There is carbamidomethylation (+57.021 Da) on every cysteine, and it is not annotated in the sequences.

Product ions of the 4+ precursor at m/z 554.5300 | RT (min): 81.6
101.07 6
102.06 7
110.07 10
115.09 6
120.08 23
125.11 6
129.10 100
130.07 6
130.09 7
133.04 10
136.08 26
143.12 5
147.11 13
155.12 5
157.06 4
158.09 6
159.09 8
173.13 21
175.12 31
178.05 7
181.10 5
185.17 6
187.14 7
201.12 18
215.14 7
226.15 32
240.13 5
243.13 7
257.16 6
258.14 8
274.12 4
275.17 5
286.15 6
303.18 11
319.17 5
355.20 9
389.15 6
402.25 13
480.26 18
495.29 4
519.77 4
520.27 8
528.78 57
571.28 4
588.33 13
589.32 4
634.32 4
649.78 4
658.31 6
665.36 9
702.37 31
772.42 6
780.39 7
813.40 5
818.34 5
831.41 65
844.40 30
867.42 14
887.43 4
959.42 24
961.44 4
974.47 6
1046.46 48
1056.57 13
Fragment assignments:
| m/z | ion |
|---|---|
| 175.12 | y1 |
| 303.18 | y2 |
| 402.25 | y3 |
| 588.33 | y4 |
| 702.37 | y5 |
| 831.41 | y6 |
| 480.26 | y7^2 |
| 528.78 | y8^2 |
| 201.12 | b2 |
| 658.31 | b6 |
| 158.09 | y1-17 |
| 286.15 | y2-17 |
| 813.40 | y6-18 |
| 519.77 | y8-18^2 |
| 520.27 | y8-17^2 |
| 634.32 | y10-17^2 |
| 173.13 | a2 |
| 355.20 | internal PKE |
| 389.15 | internal CLD |
| 101.07 | imm Q |
| 102.06 | imm E |
| 133.04 | imm C(cam) |
| 159.09 | imm W |
Assignment: LSDGRELCLDPKENWVQR (prob. 0.98)
PTMs: only the fixed ones; Chemical formula: C94H151N29O31S; Theoretical neutral mass: 2214.0852 Da; Precursor error: +2.6 ppm; Explained intensity: 42%; Cleavages seen: 10 of 17; Protein's organism: Homo sapiens; Precursor neutral mass: 2214.091 Da; Residues the ladder does not order: L1-S2, D3-E6, L7-D10

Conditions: The origin of the sample is Homo sapiens. Digestion enzyme: trypsin. Method used for fragmentation: HCD.